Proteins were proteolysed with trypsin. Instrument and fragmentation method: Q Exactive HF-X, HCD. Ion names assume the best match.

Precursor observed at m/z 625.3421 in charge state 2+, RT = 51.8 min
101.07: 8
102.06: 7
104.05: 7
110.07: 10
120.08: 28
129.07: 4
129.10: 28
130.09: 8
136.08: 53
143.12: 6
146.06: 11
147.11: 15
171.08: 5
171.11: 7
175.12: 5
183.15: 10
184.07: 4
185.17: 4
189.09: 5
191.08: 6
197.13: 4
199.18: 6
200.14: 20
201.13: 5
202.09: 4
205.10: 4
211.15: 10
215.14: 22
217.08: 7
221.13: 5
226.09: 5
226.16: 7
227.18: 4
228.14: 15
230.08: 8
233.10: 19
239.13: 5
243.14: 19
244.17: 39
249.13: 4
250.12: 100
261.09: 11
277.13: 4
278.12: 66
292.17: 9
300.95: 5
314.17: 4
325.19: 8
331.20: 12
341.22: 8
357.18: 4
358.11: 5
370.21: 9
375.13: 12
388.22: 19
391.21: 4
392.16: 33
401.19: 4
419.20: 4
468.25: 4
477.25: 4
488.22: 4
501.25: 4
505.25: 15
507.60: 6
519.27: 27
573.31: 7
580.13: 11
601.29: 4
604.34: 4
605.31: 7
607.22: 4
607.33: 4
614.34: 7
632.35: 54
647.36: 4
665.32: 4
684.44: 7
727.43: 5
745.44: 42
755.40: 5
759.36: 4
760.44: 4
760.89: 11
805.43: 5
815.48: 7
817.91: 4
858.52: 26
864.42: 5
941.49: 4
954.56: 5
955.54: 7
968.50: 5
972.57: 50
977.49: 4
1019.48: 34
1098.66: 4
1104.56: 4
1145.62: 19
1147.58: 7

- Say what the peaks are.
  147.11 is y1 +K, 244.17 is y2 +P, 331.20 is y3 +S, 388.22 is y4 +G, 519.27 is y5 +M, 632.35 is y6 +L, 745.44 is y7 +I, 858.52 is y8 +L, 972.57 is y9 +N, 278.12 is b2 +NY, 392.16 is b3 +N, 505.25 is b4 +L, 129.10 is y1-H2O, 130.09 is y1-NH3, 226.16 is y2-H2O, 314.17 is y3-NH3, 370.21 is y4-H2O, 501.25 is y5-H2O, 614.34 is y6-H2O, 727.43 is y7-H2O, 954.56 is y9-H2O, 955.54 is y9-NH3, 261.09 is b2-NH3, 375.13 is b3-NH3, 488.22 is b4-NH3, 250.12 is a2, 477.25 is a4, 199.18 is internal LI-CO, 200.14 is internal NL-CO, 227.18 is internal LI, 228.14 is internal NL, 341.22 is internal NLI, 104.05 is imm. M, 136.08 is imm. Y

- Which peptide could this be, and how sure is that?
  NYNLILMGSPK (firm)
Apparently also in the isolation window: TDNQGLFEYSLHSFSK (3+), giving 217.08 is b2, 468.25 is y4, 605.31 is y5, 805.43 is y7, 968.50 is y8